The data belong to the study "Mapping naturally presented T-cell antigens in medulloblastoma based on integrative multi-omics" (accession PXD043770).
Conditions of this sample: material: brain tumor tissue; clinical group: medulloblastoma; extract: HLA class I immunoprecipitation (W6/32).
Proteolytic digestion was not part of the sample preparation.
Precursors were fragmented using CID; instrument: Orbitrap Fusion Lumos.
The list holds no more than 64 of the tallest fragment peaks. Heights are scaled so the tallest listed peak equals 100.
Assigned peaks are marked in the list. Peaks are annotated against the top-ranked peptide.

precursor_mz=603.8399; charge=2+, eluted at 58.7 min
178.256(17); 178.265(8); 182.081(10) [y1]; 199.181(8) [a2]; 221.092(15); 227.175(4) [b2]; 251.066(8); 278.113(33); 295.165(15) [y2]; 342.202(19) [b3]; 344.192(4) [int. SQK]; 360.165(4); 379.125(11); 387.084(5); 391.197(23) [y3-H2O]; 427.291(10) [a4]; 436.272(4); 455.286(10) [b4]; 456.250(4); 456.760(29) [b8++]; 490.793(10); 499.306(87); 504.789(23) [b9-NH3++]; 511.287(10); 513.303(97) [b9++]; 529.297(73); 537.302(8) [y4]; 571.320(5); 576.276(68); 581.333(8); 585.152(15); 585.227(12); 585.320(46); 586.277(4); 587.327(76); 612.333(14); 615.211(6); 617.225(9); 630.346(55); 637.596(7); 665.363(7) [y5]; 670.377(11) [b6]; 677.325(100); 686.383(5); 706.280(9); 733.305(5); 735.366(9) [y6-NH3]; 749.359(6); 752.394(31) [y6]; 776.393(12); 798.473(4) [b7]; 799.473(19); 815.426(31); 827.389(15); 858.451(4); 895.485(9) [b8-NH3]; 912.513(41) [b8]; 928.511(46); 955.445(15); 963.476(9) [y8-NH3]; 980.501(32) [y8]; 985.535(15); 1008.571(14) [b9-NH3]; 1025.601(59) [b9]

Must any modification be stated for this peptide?
Modifications to report: none.

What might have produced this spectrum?
1. LLDISQKNLY, 99%

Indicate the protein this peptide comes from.
Zinc finger protein 439 (ZNF439, Q8NDP4), residues 35 to 44.

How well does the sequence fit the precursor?
Error in ppm: -0.3 (calculated m/z 603.8401).

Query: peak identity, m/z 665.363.
The peak at m/z 665.363 is assigned to y5, which represents the last 5 residues (QKNLY), charge 1+.

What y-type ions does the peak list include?
y1, y2, y4, y5, y6 and y8.